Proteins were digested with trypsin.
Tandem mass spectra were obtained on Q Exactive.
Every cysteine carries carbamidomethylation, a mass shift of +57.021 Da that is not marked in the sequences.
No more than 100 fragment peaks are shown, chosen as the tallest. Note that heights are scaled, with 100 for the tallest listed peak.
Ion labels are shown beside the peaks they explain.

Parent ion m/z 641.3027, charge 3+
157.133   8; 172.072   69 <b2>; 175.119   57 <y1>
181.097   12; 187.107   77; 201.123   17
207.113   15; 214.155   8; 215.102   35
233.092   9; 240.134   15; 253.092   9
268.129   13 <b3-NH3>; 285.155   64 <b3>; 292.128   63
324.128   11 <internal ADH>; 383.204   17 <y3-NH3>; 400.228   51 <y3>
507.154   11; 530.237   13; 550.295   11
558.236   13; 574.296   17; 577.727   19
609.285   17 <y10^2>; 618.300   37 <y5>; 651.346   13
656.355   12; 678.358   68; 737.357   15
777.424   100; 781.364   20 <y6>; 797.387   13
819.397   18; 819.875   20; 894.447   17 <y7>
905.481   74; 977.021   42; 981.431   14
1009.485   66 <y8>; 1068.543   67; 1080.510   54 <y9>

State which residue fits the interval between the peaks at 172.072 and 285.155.
The gap comes to 113.083. The residue that fits is leucine or isoleucine (L/I), residue mass 113.084.

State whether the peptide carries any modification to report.
No.

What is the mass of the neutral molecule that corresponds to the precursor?
A neutral mass of 1920.886 Da follows from (m/z − 1.00728) × 3.

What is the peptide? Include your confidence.
NGLAYADHADLYSMPQR
Confidence: firm, 99%

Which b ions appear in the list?
b2 and b3.

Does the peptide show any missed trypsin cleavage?
It has none.

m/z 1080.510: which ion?
You are looking at y9 at m/z 1080.510, which corresponds to the last 9 residues (ADLYSMPQR), charge 1+.